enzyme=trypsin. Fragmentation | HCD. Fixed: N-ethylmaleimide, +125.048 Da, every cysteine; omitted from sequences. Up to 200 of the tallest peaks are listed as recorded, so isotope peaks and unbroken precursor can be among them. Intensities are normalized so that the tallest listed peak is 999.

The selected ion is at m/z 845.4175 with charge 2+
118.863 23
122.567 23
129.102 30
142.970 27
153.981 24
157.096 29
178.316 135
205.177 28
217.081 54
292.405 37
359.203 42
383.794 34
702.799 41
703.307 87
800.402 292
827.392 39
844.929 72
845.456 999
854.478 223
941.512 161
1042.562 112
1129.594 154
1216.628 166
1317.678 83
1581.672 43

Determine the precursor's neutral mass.
1688.820 Da, where the mass equals 2 times (m/z − 1.00728).

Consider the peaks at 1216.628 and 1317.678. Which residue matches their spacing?
The gap comes to 101.050. The residue that fits is threonine (T), residue mass 101.048.

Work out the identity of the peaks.
- 359.203: y3 +RPS
- 854.478: y8
- 941.512: y9 +S
- 1042.562: y10 +T
- 1129.594: y11 +S
- 1216.628: y12 +S
- 1317.678: y13 +T
- 157.096: b2 +GV
- 129.102: a2

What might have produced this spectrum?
{"GVSETSSTSPADIVRPS": "very strong"}

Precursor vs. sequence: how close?
We calculate m/z 845.4181, so the error is -0.7 ppm.

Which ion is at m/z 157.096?
Identity of m/z 157.096: b2 - the first 2 residues (GV), charge 1+.

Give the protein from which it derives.
Midasin (RHTO0S_05e02542g, A0A061AT78, Rhodotorula toruloides), residues 3058 to 3074; the same sequence is also encoded elsewhere (other genes: 1).

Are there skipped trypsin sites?
No, none.